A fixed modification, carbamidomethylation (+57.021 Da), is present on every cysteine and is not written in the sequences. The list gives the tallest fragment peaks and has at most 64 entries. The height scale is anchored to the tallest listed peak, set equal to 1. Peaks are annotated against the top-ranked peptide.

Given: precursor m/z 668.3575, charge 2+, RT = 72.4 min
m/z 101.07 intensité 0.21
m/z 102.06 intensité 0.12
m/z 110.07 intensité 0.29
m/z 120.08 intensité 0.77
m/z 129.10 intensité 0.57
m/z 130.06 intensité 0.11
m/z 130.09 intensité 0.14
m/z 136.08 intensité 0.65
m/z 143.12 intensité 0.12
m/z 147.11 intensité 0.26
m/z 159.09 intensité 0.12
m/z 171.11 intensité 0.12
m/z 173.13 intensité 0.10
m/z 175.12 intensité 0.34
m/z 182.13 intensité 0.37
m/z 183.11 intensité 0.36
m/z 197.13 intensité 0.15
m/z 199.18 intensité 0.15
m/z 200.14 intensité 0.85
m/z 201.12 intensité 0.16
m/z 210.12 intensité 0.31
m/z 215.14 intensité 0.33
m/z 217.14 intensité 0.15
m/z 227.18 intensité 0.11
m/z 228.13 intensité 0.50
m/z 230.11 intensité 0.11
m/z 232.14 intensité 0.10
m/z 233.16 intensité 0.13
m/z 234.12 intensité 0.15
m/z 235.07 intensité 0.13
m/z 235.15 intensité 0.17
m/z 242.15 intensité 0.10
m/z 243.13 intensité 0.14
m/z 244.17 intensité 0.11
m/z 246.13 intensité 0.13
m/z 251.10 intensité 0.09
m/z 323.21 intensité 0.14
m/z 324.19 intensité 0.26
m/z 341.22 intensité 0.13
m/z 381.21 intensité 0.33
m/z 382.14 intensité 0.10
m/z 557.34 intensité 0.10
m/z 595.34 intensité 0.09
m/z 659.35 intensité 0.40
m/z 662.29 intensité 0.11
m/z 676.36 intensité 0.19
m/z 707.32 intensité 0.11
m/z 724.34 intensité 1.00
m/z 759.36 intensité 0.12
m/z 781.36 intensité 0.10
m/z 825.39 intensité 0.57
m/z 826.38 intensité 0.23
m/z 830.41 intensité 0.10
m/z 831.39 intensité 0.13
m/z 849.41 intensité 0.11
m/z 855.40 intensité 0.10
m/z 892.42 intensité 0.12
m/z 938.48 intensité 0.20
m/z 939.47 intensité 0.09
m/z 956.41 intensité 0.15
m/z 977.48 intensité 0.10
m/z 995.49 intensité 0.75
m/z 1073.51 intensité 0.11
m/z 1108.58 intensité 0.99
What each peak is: 175.12 is y1 | 724.34 is y6 | 825.39 is y7 | 938.48 is y8 | 995.49 is y9 | 1108.58 is y10 | 228.13 is b2 | 341.22 is b3 | 707.32 is y6-NH3 | 977.48 is y9-H2O | 210.12 is b2-H2O | 323.21 is b3-H2O | 324.19 is b3-NH3 | 381.21 is b4-NH3 | 595.34 is b6-NH3 | 101.07 is a1 | 200.14 is a2 | 659.35 is parent-H2O++ | 143.12 is int(LG-CO) | 171.11 is int(LG) | 197.13 is int(LT-H2O) | 215.14 is int(LT) | 120.08 is imm. F
Peptide: QVLGLTPSFSMR (prob. 99%)
Modifications: none
Precursor error: -0.9 ppm
Matched intensity: 56%
Cleavages seen: 6 of 11
Protein: CRAL-TRIO domain-containing protein (A0A7M7QIM4)
Location: 173-184
Taxon: Nasonia vitripennis

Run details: Sample source (organism): Nasonia vitripennis. enzyme=trypsin. Measured on Q Exactive HF.